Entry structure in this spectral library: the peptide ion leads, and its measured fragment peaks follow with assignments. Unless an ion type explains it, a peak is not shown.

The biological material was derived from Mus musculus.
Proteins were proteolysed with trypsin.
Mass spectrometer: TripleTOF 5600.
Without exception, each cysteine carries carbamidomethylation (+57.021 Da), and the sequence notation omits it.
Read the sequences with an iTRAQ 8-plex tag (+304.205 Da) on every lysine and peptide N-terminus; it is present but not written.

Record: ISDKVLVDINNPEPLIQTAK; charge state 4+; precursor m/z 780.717
324.155: 184 [internal PEP]
418.298: 346 [b1]
451.316: 999 [y1]
505.338: 162 [b2]
522.363: 323 [y2]
526.827: 162 [b4 2+]
576.364: 306 [b5 2+]
620.360: 243 [b3]
623.407: 410 [y3]
733.445: 182 [y4-H2O]
734.437: 263 [y4-NH3]
751.465: 309 [y4]
796.503: 142 [b9 2+]
853.526: 346 [b10 2+]
864.549: 162 [y5]
910.546: 487 [b11 2+]
1023.596: 248 [b13 2+]
1074.689: 346 [y7]
1264.805: 539 [b6]
1363.886: 364 [b7]
1478.905: 596 [b8]
2028.191: 187 [b13-H2O]
Reliability: high, 99%

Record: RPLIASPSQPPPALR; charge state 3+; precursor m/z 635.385
175.117: 210 [y1]
379.230: 70 [internal PPAL]
456.294: 274 [y4]
461.321: 89 [b1]
536.318: 107 [y5-NH3]
553.350: 73 [y5]
633.378: 99 [y6-NH3]
650.395: 999 [y6]
654.422: 80 [b3-NH3]
671.441: 86 [b3]
761.417: 74 [y7-NH3]
784.535: 78 [b4]
855.570: 75 [b5]
865.489: 148 [y8]
914.607: 79 [a6]
924.585: 195 [b6-H2O]
942.604: 195 [b6]
962.539: 111 [y9]
1098.695: 69 [a8]
1126.673: 78 [b8]
1226.755: 111 [a9]
1254.736: 100 [b9]
Reliability: high, 99%